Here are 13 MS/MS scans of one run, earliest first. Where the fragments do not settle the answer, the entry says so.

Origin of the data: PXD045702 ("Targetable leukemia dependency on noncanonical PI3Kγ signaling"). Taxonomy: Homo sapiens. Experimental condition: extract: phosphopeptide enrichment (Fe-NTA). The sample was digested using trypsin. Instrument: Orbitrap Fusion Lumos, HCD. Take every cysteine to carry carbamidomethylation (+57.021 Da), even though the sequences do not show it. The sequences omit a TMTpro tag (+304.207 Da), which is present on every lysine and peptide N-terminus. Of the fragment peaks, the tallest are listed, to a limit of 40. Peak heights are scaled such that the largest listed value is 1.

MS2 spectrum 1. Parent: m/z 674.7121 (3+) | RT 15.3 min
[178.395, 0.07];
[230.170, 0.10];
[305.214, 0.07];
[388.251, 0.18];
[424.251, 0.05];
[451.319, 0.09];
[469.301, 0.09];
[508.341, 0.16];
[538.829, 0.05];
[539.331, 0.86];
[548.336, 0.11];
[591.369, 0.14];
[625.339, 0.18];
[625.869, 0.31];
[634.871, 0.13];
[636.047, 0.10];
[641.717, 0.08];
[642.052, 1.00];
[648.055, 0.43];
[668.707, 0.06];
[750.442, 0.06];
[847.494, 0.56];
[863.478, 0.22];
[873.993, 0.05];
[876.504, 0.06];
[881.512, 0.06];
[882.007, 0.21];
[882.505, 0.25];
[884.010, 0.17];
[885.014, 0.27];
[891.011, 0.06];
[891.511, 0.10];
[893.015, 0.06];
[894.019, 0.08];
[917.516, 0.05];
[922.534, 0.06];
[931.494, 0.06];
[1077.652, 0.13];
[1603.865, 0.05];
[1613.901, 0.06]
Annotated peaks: [(451.319, "y1"), (508.341, "y2"), (750.442, "y4"), (847.494, "y5"), (424.251, "y5(2+)"), (469.301, "b3(2+)"), (1077.652, "b5-H3PO4"), (539.331, "b5-H3PO4(2+)"), (642.052, "precursor-H3PO4(3+)"), (668.707, "precursor-H2O(3+)"), (305.214, "intact tag")]
Candidates, best first:
1. KAEGT(+79.97)PNQGK: 99%

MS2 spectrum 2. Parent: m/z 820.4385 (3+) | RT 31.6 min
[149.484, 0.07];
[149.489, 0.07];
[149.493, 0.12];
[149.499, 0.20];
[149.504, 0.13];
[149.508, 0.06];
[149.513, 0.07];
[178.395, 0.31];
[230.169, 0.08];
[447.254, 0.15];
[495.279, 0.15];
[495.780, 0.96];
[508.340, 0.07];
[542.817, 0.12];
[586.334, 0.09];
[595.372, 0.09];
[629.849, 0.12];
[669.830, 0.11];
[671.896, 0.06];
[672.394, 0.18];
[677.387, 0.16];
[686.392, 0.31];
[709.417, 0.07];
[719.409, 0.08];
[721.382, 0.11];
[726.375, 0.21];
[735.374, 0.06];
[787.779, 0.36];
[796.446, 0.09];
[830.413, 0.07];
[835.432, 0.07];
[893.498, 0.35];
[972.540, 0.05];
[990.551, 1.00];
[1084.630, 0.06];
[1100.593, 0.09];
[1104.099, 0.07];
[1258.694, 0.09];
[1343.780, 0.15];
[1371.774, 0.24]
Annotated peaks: [(508.340, "y2"), (595.372, "y3"), (709.417, "y4"), (796.446, "y5"), (893.498, "y6"), (447.254, "y6(2+)"), (990.551, "y7"), (495.780, "y7(2+)"), (735.374, "b7(2+)"), (972.540, "y7-H2O"), (1084.630, "b4-H3PO4"), (542.817, "b4-H3PO4(2+)"), (586.334, "b5-H3PO4(2+)"), (1258.694, "b6-H3PO4"), (629.849, "b6-H3PO4(2+)"), (669.830, "b6-H2O(2+)"), (1371.774, "b7-H3PO4"), (686.392, "b7-H3PO4(2+)"), (726.375, "b7-H2O(2+)"), (787.779, "precursor-H3PO4(3+)")]
Candidates, best first:
1. KYS(+79.97)DSSLPPSNSGK: 95%

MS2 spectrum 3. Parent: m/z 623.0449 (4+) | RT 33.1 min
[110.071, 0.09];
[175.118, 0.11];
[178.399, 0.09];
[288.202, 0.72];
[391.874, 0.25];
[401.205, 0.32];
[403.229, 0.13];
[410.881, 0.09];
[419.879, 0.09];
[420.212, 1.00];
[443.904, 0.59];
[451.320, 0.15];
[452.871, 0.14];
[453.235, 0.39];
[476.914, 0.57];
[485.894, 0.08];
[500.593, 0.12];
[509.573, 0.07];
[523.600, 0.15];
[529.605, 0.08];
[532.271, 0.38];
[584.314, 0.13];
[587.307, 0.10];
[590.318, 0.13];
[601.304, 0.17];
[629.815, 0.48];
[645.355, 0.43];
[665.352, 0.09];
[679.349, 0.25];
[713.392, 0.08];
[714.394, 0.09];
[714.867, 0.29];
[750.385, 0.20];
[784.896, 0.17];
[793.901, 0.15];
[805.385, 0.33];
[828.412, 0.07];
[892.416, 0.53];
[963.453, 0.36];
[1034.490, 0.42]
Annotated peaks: [(175.118, "y1"), (288.202, "y2"), (403.229, "y3"), (532.271, "y4"), (645.355, "y5"), (805.385, "y6"), (892.416, "y7"), (963.453, "y8"), (1034.490, "y9"), (452.871, "b8(3+)"), (485.894, "b9(3+)"), (509.573, "b10(3+)"), (601.304, "b7-H3PO4(2+)"), (629.815, "b8-H3PO4(2+)"), (679.349, "b9-H3PO4(2+)"), (714.867, "b10-H3PO4(2+)"), (750.385, "b11-H3PO4(2+)"), (793.901, "b12-H3PO4(2+)"), (110.071, "imm(H)")]
Candidates, best first:
1. NYS(+79.97)REQHGVAASCLEDLR: 99%

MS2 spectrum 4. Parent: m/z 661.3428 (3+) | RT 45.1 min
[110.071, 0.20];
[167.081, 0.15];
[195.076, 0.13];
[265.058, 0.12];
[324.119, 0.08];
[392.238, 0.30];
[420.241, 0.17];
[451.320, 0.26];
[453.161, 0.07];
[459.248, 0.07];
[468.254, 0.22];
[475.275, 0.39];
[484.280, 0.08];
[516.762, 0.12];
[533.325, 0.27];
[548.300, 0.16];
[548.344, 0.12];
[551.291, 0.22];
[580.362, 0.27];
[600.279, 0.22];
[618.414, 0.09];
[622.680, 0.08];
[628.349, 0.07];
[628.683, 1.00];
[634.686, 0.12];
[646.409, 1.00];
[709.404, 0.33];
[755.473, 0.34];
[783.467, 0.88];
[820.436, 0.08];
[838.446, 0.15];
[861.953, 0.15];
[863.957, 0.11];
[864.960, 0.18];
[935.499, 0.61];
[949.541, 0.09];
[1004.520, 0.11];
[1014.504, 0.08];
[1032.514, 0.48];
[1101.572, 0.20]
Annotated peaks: [(451.320, "y1"), (580.362, "y2"), (709.404, "y3"), (838.446, "y4"), (935.499, "y5"), (468.254, "y5(2+)"), (600.279, "y7(2+)"), (420.241, "b1"), (533.325, "b2"), (646.409, "b3"), (783.467, "b4"), (392.238, "b4(2+)"), (820.436, "y4-H2O"), (459.248, "y5-H2O(2+)"), (1004.520, "y6-H3PO4"), (1101.572, "y7-H3PO4"), (551.291, "y7-H3PO4(2+)"), (949.541, "b6-H3PO4"), (475.275, "b6-H3PO4(2+)"), (618.414, "a3"), (755.473, "a4"), (628.683, "precursor-H3PO4(3+)"), (265.058, "internal PS(+79.97)"), (110.071, "imm(H)")]
Candidates, best first:
1. DLLHPS(+79.97)PEEEK: 99%

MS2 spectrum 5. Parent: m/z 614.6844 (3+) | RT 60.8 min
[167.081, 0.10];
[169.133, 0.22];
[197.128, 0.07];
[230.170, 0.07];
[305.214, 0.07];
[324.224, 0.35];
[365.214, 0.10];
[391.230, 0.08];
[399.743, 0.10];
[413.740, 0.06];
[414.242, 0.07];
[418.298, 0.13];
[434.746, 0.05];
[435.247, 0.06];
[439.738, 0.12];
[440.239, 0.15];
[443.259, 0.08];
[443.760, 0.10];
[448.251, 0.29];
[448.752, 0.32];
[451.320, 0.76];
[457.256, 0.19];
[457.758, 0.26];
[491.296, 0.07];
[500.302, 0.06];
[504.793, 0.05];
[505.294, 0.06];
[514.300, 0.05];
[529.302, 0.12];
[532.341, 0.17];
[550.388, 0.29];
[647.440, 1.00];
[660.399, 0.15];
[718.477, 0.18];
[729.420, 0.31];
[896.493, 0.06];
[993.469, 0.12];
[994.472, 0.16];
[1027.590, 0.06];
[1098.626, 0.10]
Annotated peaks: [(451.320, "y1"), (550.388, "y2"), (647.440, "y3"), (324.224, "y3(2+)"), (718.477, "y4"), (418.298, "b1"), (532.341, "b2"), (660.399, "b3"), (729.420, "b4-H3PO4"), (993.469, "b6-H2O"), (169.133, "internal PV-CO"), (197.128, "internal PV"), (305.214, "intact tag")]
Candidates, best first:
1. LNQS(+79.97)PSLAPVK: 99%

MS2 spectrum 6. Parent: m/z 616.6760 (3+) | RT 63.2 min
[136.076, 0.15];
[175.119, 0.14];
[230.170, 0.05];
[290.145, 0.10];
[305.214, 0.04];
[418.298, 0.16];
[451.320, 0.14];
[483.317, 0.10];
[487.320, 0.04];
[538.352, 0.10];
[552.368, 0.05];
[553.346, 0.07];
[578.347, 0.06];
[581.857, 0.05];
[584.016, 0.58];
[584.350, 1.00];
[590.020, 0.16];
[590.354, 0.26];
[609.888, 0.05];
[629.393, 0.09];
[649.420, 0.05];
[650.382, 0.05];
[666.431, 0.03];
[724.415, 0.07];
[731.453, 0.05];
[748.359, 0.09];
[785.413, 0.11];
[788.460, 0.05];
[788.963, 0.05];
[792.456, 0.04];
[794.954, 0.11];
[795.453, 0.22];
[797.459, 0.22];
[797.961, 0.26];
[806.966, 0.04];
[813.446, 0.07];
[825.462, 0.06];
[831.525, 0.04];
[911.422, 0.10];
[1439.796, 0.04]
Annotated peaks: [(175.119, "y1"), (290.145, "y2"), (483.317, "b3(2+)"), (785.413, "y7-H3PO4"), (553.346, "b5-H3PO4(2+)"), (609.888, "b6-H3PO4(2+)"), (666.431, "b7-H3PO4(2+)"), (788.460, "b9-H3PO4(2+)"), (584.016, "precursor-H3PO4(3+)"), (305.214, "intact tag"), (584.350, "precursor-H3PO4(3+) iso1"), (788.963, "b9-H3PO4(2+) iso1")]
Candidates, best first:
1. KLDAS(+79.97)ILEDR: 99%

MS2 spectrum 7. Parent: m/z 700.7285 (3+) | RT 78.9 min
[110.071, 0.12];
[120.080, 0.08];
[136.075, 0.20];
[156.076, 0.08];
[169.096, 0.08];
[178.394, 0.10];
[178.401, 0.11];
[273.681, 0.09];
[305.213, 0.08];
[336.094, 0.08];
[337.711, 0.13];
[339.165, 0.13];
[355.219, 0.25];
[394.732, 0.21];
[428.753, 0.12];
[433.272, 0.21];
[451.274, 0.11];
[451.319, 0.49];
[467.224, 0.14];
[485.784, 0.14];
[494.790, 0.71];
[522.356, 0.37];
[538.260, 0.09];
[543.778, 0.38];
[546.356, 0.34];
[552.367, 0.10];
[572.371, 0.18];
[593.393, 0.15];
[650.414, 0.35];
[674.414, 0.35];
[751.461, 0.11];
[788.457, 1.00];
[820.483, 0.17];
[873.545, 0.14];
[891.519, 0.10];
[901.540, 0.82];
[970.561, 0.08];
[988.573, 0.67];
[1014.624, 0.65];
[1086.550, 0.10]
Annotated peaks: [(451.319, "y1"), (522.356, "y2"), (593.393, "y3"), (650.414, "y4"), (751.461, "y5"), (1086.550, "y8"), (543.778, "y8(2+)"), (433.272, "b2"), (546.356, "b3"), (674.414, "b4"), (788.457, "b5"), (901.540, "b6"), (1014.624, "b7"), (820.483, "y6-H3PO4"), (891.519, "y7-H3PO4"), (988.573, "y8-H3PO4"), (494.790, "y8-H3PO4(2+)"), (873.545, "a6"), (169.096, "internal PA"), (336.094, "internal PAS(+79.97)"), (305.213, "intact tag")]
Candidates, best first:
1. GALQNIIPAS(+79.97)TGAAK: 98%

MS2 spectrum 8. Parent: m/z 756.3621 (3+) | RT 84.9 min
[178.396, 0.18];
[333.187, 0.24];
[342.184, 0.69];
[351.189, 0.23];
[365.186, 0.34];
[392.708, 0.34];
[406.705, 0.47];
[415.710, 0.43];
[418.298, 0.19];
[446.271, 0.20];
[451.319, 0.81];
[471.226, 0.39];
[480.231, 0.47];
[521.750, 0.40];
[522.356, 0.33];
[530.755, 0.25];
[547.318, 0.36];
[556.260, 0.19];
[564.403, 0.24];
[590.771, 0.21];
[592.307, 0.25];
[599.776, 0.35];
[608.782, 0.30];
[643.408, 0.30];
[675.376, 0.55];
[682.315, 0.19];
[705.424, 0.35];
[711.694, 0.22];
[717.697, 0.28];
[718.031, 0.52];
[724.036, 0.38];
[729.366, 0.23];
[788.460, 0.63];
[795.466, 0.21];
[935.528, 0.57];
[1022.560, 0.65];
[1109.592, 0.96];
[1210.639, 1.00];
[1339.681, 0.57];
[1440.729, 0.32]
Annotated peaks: [(333.187, "y3"), (446.271, "y4"), (547.318, "y5"), (675.376, "y6"), (788.460, "y7"), (935.528, "y8"), (1022.560, "y9"), (1109.592, "y10"), (1210.639, "y11"), (1339.681, "y12"), (1440.729, "y13"), (592.307, "b3-H3PO4"), (729.366, "b4-H3PO4"), (365.186, "b4-H3PO4(2+)"), (415.710, "b5-H3PO4(2+)"), (480.231, "b6-H3PO4(2+)"), (530.755, "b7-H3PO4(2+)")]
Candidates, best first:
1. MS(+79.97)SHTETSSFLQTLTGR: 65%
2. MSS(+79.97)HTETSSFLQTLTGR: 30%
Too few site-determining ions to place the modification firmly.

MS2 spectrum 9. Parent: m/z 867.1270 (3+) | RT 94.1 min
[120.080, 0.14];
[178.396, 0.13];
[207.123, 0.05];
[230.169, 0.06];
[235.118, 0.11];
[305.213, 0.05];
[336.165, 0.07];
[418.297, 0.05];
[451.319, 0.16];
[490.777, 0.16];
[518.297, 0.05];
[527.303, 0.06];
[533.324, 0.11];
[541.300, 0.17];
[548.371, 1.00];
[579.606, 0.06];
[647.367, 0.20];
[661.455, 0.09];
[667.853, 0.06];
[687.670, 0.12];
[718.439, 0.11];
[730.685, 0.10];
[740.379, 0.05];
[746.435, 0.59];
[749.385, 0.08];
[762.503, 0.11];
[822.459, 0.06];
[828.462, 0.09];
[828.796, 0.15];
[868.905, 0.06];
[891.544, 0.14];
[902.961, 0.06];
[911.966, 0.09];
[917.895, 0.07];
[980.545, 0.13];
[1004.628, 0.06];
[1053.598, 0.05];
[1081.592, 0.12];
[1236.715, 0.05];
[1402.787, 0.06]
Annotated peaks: [(451.319, "y1"), (548.371, "y2"), (661.455, "y3"), (762.503, "y4"), (891.544, "y5"), (1004.628, "y6"), (418.297, "b1"), (533.324, "b2"), (647.367, "b3"), (746.435, "b4"), (980.545, "b6"), (490.777, "b6(2+)"), (1081.592, "b7"), (541.300, "b7(2+)"), (1236.715, "y8-H2O"), (667.853, "b10-H3PO4(2+)"), (749.385, "b11-H3PO4(2+)"), (718.439, "a4"), (1053.598, "a7"), (207.123, "internal PH-CO"), (235.118, "internal PH"), (336.165, "internal PHT"), (305.213, "intact tag")]
Candidates, best first:
1. LDNVPHTPS(+79.97)SYIETLPK: 75%
2. LDNVPHTPSS(+79.97)YIETLPK: 25%
Too few site-determining ions to place the modification firmly.

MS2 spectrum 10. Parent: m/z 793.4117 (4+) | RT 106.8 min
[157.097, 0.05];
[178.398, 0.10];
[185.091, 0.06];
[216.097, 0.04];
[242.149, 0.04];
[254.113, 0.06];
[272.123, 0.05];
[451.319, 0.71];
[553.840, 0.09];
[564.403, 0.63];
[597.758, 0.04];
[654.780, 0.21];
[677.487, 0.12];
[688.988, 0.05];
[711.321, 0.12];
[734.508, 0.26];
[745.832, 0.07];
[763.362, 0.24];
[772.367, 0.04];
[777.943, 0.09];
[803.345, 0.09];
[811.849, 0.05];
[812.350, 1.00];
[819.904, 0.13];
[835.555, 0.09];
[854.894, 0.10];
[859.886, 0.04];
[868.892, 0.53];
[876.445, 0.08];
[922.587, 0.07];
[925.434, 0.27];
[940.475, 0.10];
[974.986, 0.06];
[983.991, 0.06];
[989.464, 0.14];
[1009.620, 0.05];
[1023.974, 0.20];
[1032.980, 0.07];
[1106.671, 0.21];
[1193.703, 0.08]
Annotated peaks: [(451.319, "y1"), (564.403, "y2"), (677.487, "y3"), (734.508, "y4"), (835.555, "y5"), (922.587, "y6"), (1009.620, "y7"), (1106.671, "y8"), (553.840, "y8(2+)"), (1193.703, "y9"), (597.758, "b8(2+)"), (654.780, "b9(2+)"), (711.321, "b10(2+)"), (812.350, "b12(2+)"), (868.892, "b13(2+)"), (925.434, "b14(2+)"), (989.464, "b15(2+)"), (1032.980, "b16(2+)"), (876.445, "b6-H3PO4"), (745.832, "b11-H2O(2+)"), (763.362, "b12-H3PO4(2+)"), (803.345, "b12-H2O(2+)"), (819.904, "b13-H3PO4(2+)"), (859.886, "b13-H2O(2+)"), (940.475, "b15-H3PO4(2+)"), (983.991, "b16-H3PO4(2+)"), (1023.974, "b16-H2O(2+)"), (157.097, "internal SP-CO"), (185.091, "internal SP"), (216.097, "internal QS"), (242.149, "internal IQ"), (254.113, "internal SPS-H2O"), (272.123, "internal SPS")]
Candidates, best first:
1. RSDSS(+79.97)GGYNLSDIIQSPSSTGLLK: 45%
2. RSDS(+79.97)SGGYNLSDIIQSPSSTGLLK: 35%
3. RS(+79.97)DSSGGYNLSDIIQSPSSTGLLK: 15%
Too few site-determining ions to place the modification firmly.

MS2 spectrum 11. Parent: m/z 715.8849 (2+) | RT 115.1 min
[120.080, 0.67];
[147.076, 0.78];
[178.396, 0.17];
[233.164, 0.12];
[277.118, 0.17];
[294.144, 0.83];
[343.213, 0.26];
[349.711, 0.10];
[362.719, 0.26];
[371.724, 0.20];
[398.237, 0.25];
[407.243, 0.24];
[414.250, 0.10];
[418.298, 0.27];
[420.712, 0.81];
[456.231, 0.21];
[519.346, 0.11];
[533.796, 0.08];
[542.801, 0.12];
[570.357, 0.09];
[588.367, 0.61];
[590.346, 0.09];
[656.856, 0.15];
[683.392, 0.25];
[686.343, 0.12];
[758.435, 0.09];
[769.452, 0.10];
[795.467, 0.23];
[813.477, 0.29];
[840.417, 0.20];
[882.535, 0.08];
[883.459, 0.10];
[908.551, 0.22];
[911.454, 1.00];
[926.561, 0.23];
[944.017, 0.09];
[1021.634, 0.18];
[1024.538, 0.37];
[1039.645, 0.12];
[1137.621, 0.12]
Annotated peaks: [(147.076, "y1"), (294.144, "y2"), (418.298, "b1"), (519.346, "b2"), (686.343, "b3"), (840.417, "b5"), (911.454, "b6"), (1024.538, "b7"), (1137.621, "b8"), (277.118, "y2-NH3"), (588.367, "b3-H3PO4"), (813.477, "b6-H3PO4"), (926.561, "b7-H3PO4"), (1039.645, "b8-H3PO4"), (883.459, "a6"), (120.080, "imm(F)")]
Candidates, best first:
1. LTS(+79.97)PGALLFQ: 99%

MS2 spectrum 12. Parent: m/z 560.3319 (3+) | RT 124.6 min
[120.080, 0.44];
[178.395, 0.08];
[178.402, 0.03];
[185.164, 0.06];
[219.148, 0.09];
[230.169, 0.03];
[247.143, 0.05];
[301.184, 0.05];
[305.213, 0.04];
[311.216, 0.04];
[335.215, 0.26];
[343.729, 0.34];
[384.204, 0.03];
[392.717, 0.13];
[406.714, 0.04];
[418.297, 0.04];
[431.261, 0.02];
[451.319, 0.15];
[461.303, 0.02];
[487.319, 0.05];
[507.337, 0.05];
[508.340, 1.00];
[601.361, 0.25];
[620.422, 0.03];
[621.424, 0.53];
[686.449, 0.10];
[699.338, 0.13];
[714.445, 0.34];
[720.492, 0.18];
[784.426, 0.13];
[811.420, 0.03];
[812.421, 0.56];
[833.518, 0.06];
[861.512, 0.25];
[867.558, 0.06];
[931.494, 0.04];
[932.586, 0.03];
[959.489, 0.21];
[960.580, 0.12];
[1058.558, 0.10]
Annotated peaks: [(451.319, "y1"), (508.340, "y2"), (621.424, "y3"), (311.216, "y3(2+)"), (720.492, "y4"), (867.558, "y5"), (418.297, "b1"), (699.338, "b3"), (812.421, "b4"), (959.489, "b5"), (1058.558, "b6"), (487.319, "b2-H3PO4"), (601.361, "b3-H3PO4"), (714.445, "b4-H3PO4"), (861.512, "b5-H3PO4"), (960.580, "b6-H3PO4"), (784.426, "a4"), (931.494, "a5"), (219.148, "internal FV-CO"), (247.143, "internal FV"), (120.080, "imm(F)"), (305.213, "intact tag")]
Candidates, best first:
1. LS(+79.97)NIFVIGK: 99%

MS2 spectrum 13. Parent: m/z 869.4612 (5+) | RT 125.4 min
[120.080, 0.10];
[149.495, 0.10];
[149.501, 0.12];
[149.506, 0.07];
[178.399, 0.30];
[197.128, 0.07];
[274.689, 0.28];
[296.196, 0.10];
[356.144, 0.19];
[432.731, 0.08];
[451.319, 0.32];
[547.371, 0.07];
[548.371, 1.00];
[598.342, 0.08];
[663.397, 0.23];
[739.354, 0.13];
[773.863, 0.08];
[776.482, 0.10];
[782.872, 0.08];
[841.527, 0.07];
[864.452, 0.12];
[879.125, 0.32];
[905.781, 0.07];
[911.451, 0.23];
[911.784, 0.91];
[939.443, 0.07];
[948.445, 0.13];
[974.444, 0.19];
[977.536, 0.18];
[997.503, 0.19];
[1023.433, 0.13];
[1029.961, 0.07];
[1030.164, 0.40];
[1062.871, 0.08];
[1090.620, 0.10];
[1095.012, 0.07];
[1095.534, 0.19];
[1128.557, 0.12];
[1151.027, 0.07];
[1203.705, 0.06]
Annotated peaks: [(451.319, "y1"), (548.371, "y2"), (274.689, "y2(2+)"), (663.397, "y3"), (776.482, "y4"), (598.342, "b5(2+)"), (739.354, "b7(2+)"), (782.872, "b8(2+)"), (948.445, "b11(2+)"), (1151.027, "b14(2+)"), (911.784, "b15(3+)"), (1030.164, "b18(3+)"), (1095.534, "b20(3+)"), (1128.557, "b21(3+)"), (773.863, "b8-H2O(2+)"), (939.443, "b11-H2O(2+)"), (197.128, "internal PV"), (296.196, "internal PVV"), (356.144, "internal PEE"), (120.080, "imm(F)")]
Candidates, best first:
1. KLDDDS(+79.97)DSPSFFEEKPEEPVVLALDPK: 70%
2. KLDDDSDS(+79.97)PSFFEEKPEEPVVLALDPK: 30%
Too few site-determining ions to place the modification firmly.